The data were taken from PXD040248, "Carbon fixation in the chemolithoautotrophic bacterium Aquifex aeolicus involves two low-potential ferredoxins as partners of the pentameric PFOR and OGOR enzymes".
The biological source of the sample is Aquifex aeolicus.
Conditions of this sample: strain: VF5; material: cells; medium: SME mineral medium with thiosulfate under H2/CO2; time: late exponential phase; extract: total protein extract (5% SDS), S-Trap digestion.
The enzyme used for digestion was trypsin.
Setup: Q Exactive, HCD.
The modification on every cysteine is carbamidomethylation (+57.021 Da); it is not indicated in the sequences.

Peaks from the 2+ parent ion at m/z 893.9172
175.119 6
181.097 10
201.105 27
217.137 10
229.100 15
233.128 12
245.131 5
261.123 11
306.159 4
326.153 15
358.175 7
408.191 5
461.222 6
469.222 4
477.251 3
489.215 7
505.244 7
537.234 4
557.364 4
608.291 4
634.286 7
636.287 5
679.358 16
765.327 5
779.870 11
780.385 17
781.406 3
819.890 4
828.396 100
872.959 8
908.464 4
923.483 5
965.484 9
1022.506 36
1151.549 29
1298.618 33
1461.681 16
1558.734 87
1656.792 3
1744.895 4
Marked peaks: y1 +R at 175.119, y2 +M at 306.159, y3 +Y at 469.222, y5 +PL at 679.358, y7 +QT at 908.464, y8 +G at 965.484, y9 +G at 1022.506, y10 +E at 1151.549, y11 +F at 1298.618, y12 +Y at 1461.681, y13 +P at 1558.734, y13^2 at 779.870, y14^2 +P at 828.396, b2 +MP at 229.100, b3 +P at 326.153, b4 +Y at 489.215, b5 +F at 636.287, b6 +E at 765.327, y14-17^2 at 819.890, a2 at 201.105, a4 at 461.222, a5 at 608.291, PY-28 internal at 233.128, PY internal at 261.123, PPY internal at 358.175, PYF internal at 408.191, PPYF internal at 505.244, PYFE internal at 537.234, PPYFE internal at 634.286
First choice: MPPYFEGGQTPLYMR, probability 0.99
Modifications: none | Formula: C82H119N19O22S2 | Theoretical neutral mass: 1785.8218 Da | Precursor mass error: -1.1 ppm | Protein: Large ribosomal subunit protein uL15 (rplO, O67561) | Protein positions: 48-62 | Protein's organism: Aquifex aeolicus | Order not fixed by the main ion series: Q9-T10, P11-L12